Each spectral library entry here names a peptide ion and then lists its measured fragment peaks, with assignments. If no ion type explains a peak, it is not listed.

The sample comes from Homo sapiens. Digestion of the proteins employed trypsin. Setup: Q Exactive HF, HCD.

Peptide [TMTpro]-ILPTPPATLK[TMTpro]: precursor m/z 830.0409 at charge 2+
mz[199.108] = 2 <int PT>
mz[266.150] = 3 <int PPA>
mz[305.215] = 24 <tag ion>
mz[367.198] = 2 <int TPPA>
mz[390.304] = 33 <a1>
mz[418.299] = 100 <b1>
mz[451.320] = 39 <y1>
mz[465.802] = 10 <y6²⁺>
mz[480.284] = 4 <int PPATL>
mz[503.388] = 7 <a2>
mz[531.383] = 74 <b2>
mz[564.405] = 14 <y2>
mz[628.437] = 3 <b3>
mz[665.453] = 10 <y3>
mz[701.490] = 5 <a4>
mz[711.474] = 3 <b4-H2O>
mz[729.484] = 22 <b4>
mz[736.489] = 5 <y4>
mz[833.544] = 13 <y5>
mz[912.583] = 5 <y6-H2O>
mz[930.596] = 90 <y6>
mz[1031.642] = 6 <y7>
mz[1128.696] = 29 <y8>
mz[1241.783] = 12 <y9>
Chance of being right: 99%

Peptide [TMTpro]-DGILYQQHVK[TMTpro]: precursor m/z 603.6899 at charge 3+
mz[101.071] = 22 <Q immonium>
mz[110.072] = 100 <H immonium>
mz[136.076] = 58 <Y immonium>
mz[209.140] = 7 <int HV-CO>
mz[237.135] = 8 <int HV>
mz[257.124] = 4 <int QQ>
mz[292.129] = 11 <int YQ>
mz[305.215] = 19 <tag ion>
mz[344.228] = 15 <y3²⁺>
mz[399.745] = 5 <y4-NH3²⁺>
mz[420.242] = 16 <b1>
mz[451.321] = 95 <y1>
mz[463.775] = 4 <y5-NH3²⁺>
mz[477.263] = 14 <b2>
mz[550.389] = 59 <y2>
mz[562.353] = 14 <a3>
mz[590.348] = 53 <b3>
mz[598.015] = 5 <prec-NH3³⁺>
mz[630.340] = 6 <b8²⁺>
mz[675.438] = 5 <a4>
mz[687.449] = 32 <y3>
mz[703.432] = 80 <b4>
mz[797.500] = 5 <y4-H2O>
mz[798.484] = 8 <y4-NH3>
mz[815.509] = 5 <y4>
mz[838.504] = 5 <a5>
mz[866.496] = 26 <b5>
mz[926.545] = 4 <y5-NH3>
mz[994.555] = 18 <b6>
mz[1106.634] = 4 <y6>
mz[1122.614] = 17 <b7>
Chance of being right: 99%

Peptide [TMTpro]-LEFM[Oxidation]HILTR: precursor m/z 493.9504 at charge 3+
mz[102.055] = 6 <E immonium>
mz[110.072] = 100 <H immonium>
mz[112.087] = 3 <R-NH3 immonium>
mz[120.081] = 48 <F immonium>
mz[158.093] = 5 <y1-NH3>
mz[175.119] = 27 <y1>
mz[215.139] = 4 <int LT>
mz[223.155] = 9 <int HI-CO>
mz[251.150] = 8 <int HI>
mz[259.140] = 10 <y2-NH3>
mz[276.167] = 11 <y2>
mz[305.215] = 9 <tag ion>
mz[320.201] = 18 <y5²⁺>
mz[372.225] = 3 <y3-NH3>
mz[389.251] = 50 <y3>
mz[390.302] = 6 <a1>
mz[418.299] = 28 <b1>
mz[472.616] = 11 <prec-CH4SO³⁺>
mz[489.756] = 2 <b5²⁺>
mz[502.335] = 59 <y4>
mz[519.347] = 6 <a2>
mz[547.342] = 62 <b2>
mz[622.369] = 3 <y5-NH3>
mz[639.395] = 39 <y5>
mz[666.415] = 13 <a3>
mz[694.410] = 44 <b3>
mz[722.432] = 16 <y6-CH4SO>
mz[777.448] = 29 <b4-CH4SO>
mz[841.446] = 13 <b4>
mz[869.501] = 11 <y7-CH4SO>
mz[998.543] = 14 <y8-CH4SO>
Chance of being right: 99%

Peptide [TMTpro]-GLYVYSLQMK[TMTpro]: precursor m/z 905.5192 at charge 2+
mz[305.215] = 46 <tag ion>
mz[362.236] = 39 <b1>
mz[447.325] = 23 <a2>
mz[451.320] = 86 <y1>
mz[475.321] = 59 <b2>
mz[582.362] = 51 <y2>
mz[610.388] = 20 <a3>
mz[638.384] = 100 <b3>
mz[659.861] = 30 <y8-NH3²⁺>
mz[693.391] = 12 <y3-NH3>
mz[709.458] = 13 <a4>
mz[710.418] = 34 <y3>
mz[737.453] = 85 <b4>
mz[823.504] = 25 <y4>
mz[872.525] = 7 <a5>
mz[896.526] = 7 <prec-H2O²⁺>
mz[900.516] = 40 <b5>
mz[910.537] = 38 <y5>
mz[969.539] = 14 <b6-H2O>
mz[987.549] = 34 <b6>
mz[1073.602] = 41 <y6>
mz[1082.622] = 18 <b7-H2O>
mz[1100.631] = 12 <b7>
mz[1172.669] = 14 <y7>
mz[1228.690] = 31 <b8>
mz[1335.730] = 9 <y8>
mz[1359.729] = 10 <b9>
Chance of being right: 90%

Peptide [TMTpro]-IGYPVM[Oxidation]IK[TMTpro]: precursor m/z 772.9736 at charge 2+
mz[169.133] = 3 <int PV-CO>
mz[197.129] = 2 <int PV>
mz[305.215] = 32 <tag ion>
mz[344.164] = 6 <int PVM[Oxidation]>
mz[390.304] = 35 <a1>
mz[418.299] = 65 <b1>
mz[451.320] = 56 <y1>
mz[454.285] = 4 <y5²⁺>
mz[475.321] = 43 <b2>
mz[564.405] = 22 <y2>
mz[610.389] = 46 <a3>
mz[638.384] = 79 <b3>
mz[647.442] = 37 <y3-CH4SO>
mz[711.441] = 13 <y3>
mz[735.436] = 4 <b4>
mz[740.974] = 100 <prec-CH4SO²⁺>
mz[806.511] = 15 <a5>
mz[834.506] = 25 <b5>
mz[843.564] = 71 <y5-CH4SO>
mz[907.562] = 30 <y5>
mz[917.543] = 10 <b6-CH4SO>
mz[981.540] = 6 <b6>
mz[1006.629] = 5 <y6-CH4SO>
mz[1030.629] = 7 <b7-CH4SO>
mz[1063.649] = 21 <y7-CH4SO>
mz[1094.624] = 5 <b7>
mz[1127.645] = 12 <y7>
Chance of being right: 99%